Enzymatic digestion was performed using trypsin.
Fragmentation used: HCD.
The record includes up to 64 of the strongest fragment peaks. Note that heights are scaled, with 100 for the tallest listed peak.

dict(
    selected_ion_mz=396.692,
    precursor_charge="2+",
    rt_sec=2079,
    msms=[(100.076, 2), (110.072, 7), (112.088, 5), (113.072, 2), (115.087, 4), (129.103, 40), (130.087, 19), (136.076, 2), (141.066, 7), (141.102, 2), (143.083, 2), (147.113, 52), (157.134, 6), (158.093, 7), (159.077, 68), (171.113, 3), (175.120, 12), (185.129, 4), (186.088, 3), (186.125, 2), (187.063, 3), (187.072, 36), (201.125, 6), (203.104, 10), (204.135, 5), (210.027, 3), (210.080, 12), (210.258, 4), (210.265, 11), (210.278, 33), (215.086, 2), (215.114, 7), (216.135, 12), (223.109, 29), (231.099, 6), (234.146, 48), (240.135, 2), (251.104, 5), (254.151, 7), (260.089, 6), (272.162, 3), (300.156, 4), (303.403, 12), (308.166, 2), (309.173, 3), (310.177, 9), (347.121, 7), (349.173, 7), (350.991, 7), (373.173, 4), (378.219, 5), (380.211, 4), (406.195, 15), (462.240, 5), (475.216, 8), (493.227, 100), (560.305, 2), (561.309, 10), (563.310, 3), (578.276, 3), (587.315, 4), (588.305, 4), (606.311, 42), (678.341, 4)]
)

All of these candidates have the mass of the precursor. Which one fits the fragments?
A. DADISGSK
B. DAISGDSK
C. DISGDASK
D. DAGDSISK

Option: B; peptide: DAISGDSK. The number of matched b and y ions is 4 for A, 8 for B, 3 for C and 4 for D.

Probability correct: 98%
Assignments: 129.10 [y1-H2O] | 130.09 [y1-NH3] | 147.11 [y1] | 157.13 [int(AI-CO)] | 159.08 [a2] | 185.13 [int(AI)] | 187.07 [b2] | 201.13 [int(IS)] | 216.14 [y2-H2O] | 234.15 [y2] | 260.09 [int(SGD)] | 272.16 [a3] | 300.16 [b3] | 347.12 [int(SGDS)] | 349.17 [y3] | 373.17 [int(ISGD)] | 406.20 [y4] | 475.22 [y5-H2O] | 493.23 [y5] | 588.31 [y6-H2O] | 606.31 [y6]